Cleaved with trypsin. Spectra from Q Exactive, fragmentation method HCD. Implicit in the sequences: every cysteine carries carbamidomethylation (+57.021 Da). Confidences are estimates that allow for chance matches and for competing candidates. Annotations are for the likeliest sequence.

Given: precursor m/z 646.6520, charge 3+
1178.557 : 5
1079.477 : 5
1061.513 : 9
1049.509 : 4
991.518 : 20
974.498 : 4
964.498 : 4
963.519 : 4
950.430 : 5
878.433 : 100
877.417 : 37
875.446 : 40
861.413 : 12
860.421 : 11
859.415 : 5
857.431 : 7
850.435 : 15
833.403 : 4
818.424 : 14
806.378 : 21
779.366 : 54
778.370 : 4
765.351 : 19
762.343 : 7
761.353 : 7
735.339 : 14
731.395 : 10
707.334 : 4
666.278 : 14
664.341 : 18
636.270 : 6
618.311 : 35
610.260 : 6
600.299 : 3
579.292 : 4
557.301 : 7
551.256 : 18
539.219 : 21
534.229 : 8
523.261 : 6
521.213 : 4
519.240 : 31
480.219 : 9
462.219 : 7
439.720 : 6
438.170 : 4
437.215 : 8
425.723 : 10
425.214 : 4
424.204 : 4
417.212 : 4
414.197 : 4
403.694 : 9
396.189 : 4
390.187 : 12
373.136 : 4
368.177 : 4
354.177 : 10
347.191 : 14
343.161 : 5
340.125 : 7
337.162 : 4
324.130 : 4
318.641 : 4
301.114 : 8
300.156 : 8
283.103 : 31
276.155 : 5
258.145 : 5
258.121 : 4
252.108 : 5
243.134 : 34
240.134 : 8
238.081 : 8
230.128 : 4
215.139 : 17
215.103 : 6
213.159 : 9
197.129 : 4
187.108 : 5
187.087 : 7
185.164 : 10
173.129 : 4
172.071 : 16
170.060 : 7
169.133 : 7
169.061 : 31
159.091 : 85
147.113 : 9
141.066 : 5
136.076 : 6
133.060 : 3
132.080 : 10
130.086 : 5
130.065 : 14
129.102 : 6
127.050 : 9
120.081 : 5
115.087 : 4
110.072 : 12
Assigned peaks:
ion	m/z
y1 +K	147.113
y2 +E	276.155
y3 +A	347.191
y4 +D	462.219
y5 +G	519.240
y6 +V	618.311
y7 +I	731.395
y8 +S	818.424
y9 +G	875.446
y10 +W	1061.513
b3 +AQH	337.162
b5 +SD	539.219
b6 +P	636.270
b6++	318.641
b7 +V	735.339
b7++	368.177
b8 +A	806.378
b8++	403.694
b9 +A	877.417
y1-H2O	129.102
y1-NH3	130.086
y2-H2O	258.145
y6-H2O	600.299
y9-H2O	857.431
y17-NH3++	861.413
b5-H2O	521.213
b9-H2O	859.415
internal HSD	340.125
internal VGDA	343.161
internal GDAE	373.136
H immonium	110.072
W immonium	159.091
Putative peptide: AQHSDPVAAWGSIVGDAEK
Assignment confidence: 0.99
Runners-up: none in contention
Modifications: none | Calculated monoisotopic mass: 1936.9279 Da | Matched intensity: 39% | Backbone bonds with an ion: 15 of 18 | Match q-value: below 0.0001 | Neutral mass: 1936.934 Da